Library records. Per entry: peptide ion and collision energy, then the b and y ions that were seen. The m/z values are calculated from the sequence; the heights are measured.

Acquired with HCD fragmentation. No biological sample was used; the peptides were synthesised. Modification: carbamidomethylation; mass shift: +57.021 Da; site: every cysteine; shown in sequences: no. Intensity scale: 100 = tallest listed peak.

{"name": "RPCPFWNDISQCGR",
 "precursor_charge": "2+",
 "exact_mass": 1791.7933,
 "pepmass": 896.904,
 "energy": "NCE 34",
 "moz": [175.1190, 232.1404, 254.1611, 392.1711, 414.1918, 520.2296, 537.2347, 607.2617, 658.3130, 720.3458, 818.8534, 835.3727, 844.3923, 949.4156, 958.4352, 1073.4622, 1135.4949, 1186.5463, 1273.5782, 1379.6161, 1401.6368, 1539.6467, 1618.6890, 1636.6995],
 "rel_int": [31, 8, 10, 7, 9, 3, 10, 11, 9, 98, 3, 5, 7, 7, 7, 100, 12, 18, 8, 24, 10, 7, 7, 22],
 "annotation": ["y1", "y2", "b2", "y3", "b3", "y4", "b8++", "y5", "b5", "y6", "y13++", "y7", "b6", "y8", "b7", "b8", "y9", "b9", "b10", "y11", "b11", "y12", "b13", "y13"]}

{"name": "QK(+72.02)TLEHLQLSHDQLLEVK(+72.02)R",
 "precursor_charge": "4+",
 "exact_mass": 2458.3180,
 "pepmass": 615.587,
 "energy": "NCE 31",
 "moz": [175.1190, 237.6554, 272.1605, 308.1713, 329.1819, 358.2047, 358.7187, 375.2350, 405.2112, 415.2607, 430.2296, 461.7533, 474.3035, 479.2900, 501.5914, 525.7825, 543.3137, 544.2776, 581.9724, 596.6636, 603.3461, 605.3329, 625.8406, 639.6778, 648.8489, 672.3563, 677.3725, 694.3701, 705.3910, 711.0551, 716.4301, 751.8835, 762.4094, 769.4203, 777.7604, 809.4152, 815.9128, 825.9623, 829.5142, 872.4548, 894.4918, 922.4993, 957.5728, 959.0131, 1015.5551, 1043.0524, 1050.5579, 1072.5997, 1209.6586, 1250.6740, 1296.6907, 1409.7747, 1502.7598, 1537.8333, 1650.9174],
 "rel_int": [35, 4, 1, 1, 9, 4, 7, 17, 11, 2, 3, 1, 44, 1, 12, 1, 3, 17, 1, 17, 100, 13, 1, 7, 5, 10, 11, 12, 16, 34, 82, 18, 2, 5, 7, 5, 9, 14, 35, 1, 11, 4, 13, 2, 1, 1, 1, 16, 2, 1, 1, 1, 1, 1, 1],
 "annotation": ["y1", "y3++", "b4++", "b7+++", "b2", "y8+++", "y5++", "y2", "b6++", "y6++", "b3", "b7++", "y3", "y7++", "b12+++", "b8++", "b4", "b13+++", "b14+++", "y14+++", "y4", "y9++", "b10++", "y15+++", "y10++", "b5", "y16+++", "b11++", "y11++", "y17+++", "y5", "b12++", "b18+++", "y12++", "y18+++", "b6", "b13++", "y13++", "y6", "b14++", "y14++", "b7", "y7", "y15++", "y16++", "b17++", "b8", "y8", "y9", "b10", "y10", "y11", "b12", "y12", "y13"]}

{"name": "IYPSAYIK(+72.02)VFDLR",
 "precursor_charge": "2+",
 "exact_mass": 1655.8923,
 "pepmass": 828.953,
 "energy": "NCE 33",
 "moz": [175.1190, 277.1547, 288.2030, 374.2074, 461.2395, 532.2766, 649.3668, 690.8797, 962.5670, 1125.6302, 1196.6674, 1283.6995, 1380.7522],
 "rel_int": [100, 15, 58, 12, 23, 24, 20, 20, 25, 26, 18, 32, 37],
 "annotation": ["y1", "b2", "y2", "b3", "b4", "b5", "y5", "y11++", "y7", "y8", "y9", "y10", "y11"]}

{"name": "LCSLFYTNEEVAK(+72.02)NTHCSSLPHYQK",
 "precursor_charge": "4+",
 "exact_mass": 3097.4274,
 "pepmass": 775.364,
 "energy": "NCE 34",
 "moz": [147.1128, 275.1714, 438.2347, 453.2154, 575.2936, 672.3464, 772.3622, 785.4304, 959.4945, 1128.5031, 1356.6140],
 "rel_int": [25, 13, 38, 7, 13, 100, 8, 7, 15, 6, 9],
 "annotation": ["y1", "y2", "y3", "y11+++", "y4", "y5", "y19+++", "y6", "y8", "b9", "b11"]}

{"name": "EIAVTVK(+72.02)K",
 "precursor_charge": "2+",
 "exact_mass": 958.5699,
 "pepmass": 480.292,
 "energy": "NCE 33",
 "moz": [147.1128, 243.1339, 314.1711, 323.7103, 347.2289, 446.2973, 547.3450, 646.4134, 717.4505, 830.5346],
 "rel_int": [7, 18, 7, 1, 94, 27, 100, 29, 61, 1],
 "annotation": ["y1", "b2", "b3", "y5++", "y2", "y3", "y4", "y5", "y6", "y7"]}

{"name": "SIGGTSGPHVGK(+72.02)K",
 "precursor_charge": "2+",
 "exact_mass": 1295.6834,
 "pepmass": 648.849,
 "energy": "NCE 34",
 "moz": [147.1128, 201.1234, 258.1448, 315.1663, 347.2289, 369.2189, 397.7296, 404.2504, 441.2456, 491.7694, 503.3188, 520.2802, 548.7909, 605.3329, 640.3777, 737.4304, 794.3792, 794.4519, 881.4839, 893.4476, 950.4690, 982.5316, 1039.5531, 1096.5746],
 "rel_int": [26, 22, 11, 3, 5, 3, 6, 20, 4, 5, 9, 7, 38, 6, 5, 15, 3, 19, 26, 5, 11, 9, 12, 100],
 "annotation": ["y1", "b2", "b3", "b4", "y2", "y6++", "y7++", "y3", "y8++", "y9++", "y4", "y10++", "y11++", "y12++", "y5", "y6", "b9", "y7", "y8", "b10", "b11", "y9", "y10", "y11"]}

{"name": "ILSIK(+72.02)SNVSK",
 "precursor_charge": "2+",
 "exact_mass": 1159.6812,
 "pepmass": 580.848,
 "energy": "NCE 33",
 "moz": [147.1128, 227.1754, 234.1448, 314.2074, 333.2133, 367.7058, 424.2478, 447.2562, 467.7638, 524.3058, 534.2882, 734.4043, 847.4883, 934.5204, 1047.6045],
 "rel_int": [12, 29, 12, 13, 4, 4, 8, 7, 3, 2, 27, 45, 17, 100, 16],
 "annotation": ["y1", "b2", "y2", "b3", "y3", "y6++", "y7++", "y4", "y8++", "y9++", "y5", "y6", "y7", "y8", "y9"]}

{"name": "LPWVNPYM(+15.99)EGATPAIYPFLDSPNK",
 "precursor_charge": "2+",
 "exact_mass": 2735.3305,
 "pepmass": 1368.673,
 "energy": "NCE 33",
 "moz": [147.1128, 211.1441, 358.2085, 397.2234, 445.2405, 917.4727, 1080.5360, 1361.7100],
 "rel_int": [35, 56, 78, 72, 73, 99, 100, 69],
 "annotation": ["y1", "b2", "y3", "b3", "y4", "y8", "y9", "y12"]}

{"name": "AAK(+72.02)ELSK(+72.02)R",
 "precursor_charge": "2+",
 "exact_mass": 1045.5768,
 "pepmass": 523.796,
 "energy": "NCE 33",
 "moz": [143.0815, 175.1190, 343.1976, 375.2350, 452.7585, 462.2671, 472.2402, 488.2771, 575.3511, 585.3243, 672.3563, 704.3937, 904.5098, 975.5469],
 "rel_int": [10, 12, 31, 5, 23, 36, 7, 3, 65, 1, 1, 100, 37, 3],
 "annotation": ["b2", "y1", "b3", "y2", "y6++", "y3", "b4", "y7++", "y4", "b5", "b6", "y5", "y6", "y7"]}

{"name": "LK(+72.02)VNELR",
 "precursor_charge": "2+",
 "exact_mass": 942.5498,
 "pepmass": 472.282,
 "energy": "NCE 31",
 "moz": [175.1190, 288.2030, 314.2074, 315.6821, 413.2758, 415.7402, 417.2456, 527.3188, 531.2885, 630.3569, 656.3614, 769.4454, 830.4730],
 "rel_int": [12, 18, 33, 1, 4, 12, 4, 1, 34, 100, 2, 1, 28],
 "annotation": ["y1", "y2", "b2", "y5++", "b3", "y6++", "y3", "b4", "y4", "y5", "b5", "b6", "y6"]}